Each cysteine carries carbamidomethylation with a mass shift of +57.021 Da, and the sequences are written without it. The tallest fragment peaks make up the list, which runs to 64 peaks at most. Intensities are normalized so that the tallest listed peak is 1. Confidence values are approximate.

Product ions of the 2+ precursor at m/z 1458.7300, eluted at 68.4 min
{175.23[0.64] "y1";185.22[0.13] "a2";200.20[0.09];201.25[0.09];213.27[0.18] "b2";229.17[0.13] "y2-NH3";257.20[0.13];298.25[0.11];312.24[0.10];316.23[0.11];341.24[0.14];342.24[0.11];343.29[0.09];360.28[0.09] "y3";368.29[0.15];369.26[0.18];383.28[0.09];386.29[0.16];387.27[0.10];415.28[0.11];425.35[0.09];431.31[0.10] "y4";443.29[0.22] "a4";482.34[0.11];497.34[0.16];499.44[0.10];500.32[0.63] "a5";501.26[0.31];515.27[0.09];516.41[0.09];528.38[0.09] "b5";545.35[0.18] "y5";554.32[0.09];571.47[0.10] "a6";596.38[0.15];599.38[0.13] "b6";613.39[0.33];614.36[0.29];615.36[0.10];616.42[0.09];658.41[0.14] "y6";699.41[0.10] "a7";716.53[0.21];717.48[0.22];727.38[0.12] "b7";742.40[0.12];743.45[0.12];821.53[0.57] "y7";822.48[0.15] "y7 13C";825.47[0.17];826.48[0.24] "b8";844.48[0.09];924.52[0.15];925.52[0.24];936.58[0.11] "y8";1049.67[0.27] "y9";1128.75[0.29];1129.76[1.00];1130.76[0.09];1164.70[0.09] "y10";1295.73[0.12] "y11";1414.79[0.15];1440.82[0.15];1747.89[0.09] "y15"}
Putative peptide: LVEEGAQVSAGQPILEMDLDYLNANAR [99%]
Mods: none | Formula: C125H202N34O44S | Theoretical neutral mass: 2915.4335 Da | Error: +4.1 ppm | Cleavages seen: 16 of 26 | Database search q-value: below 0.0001 | Residues the ladder does not order: L1-V2, E3-G5, S9-Q12, P13-E16, N25-A26

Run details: This sample is of Escherichia coli origin. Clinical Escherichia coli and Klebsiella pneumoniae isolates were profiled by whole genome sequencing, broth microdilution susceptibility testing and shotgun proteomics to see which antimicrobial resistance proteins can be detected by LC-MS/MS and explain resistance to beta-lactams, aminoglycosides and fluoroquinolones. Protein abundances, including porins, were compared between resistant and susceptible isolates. Conditions of this sample: material: cell pellet; medium: Mueller-Hinton II broth; time: overnight culture. Protein digestion was performed with trypsin. MS/MS on Orbitrap Fusion Lumos, fragmentation by HCD. The fragment scans are low resolution (about ±0.5 m/z).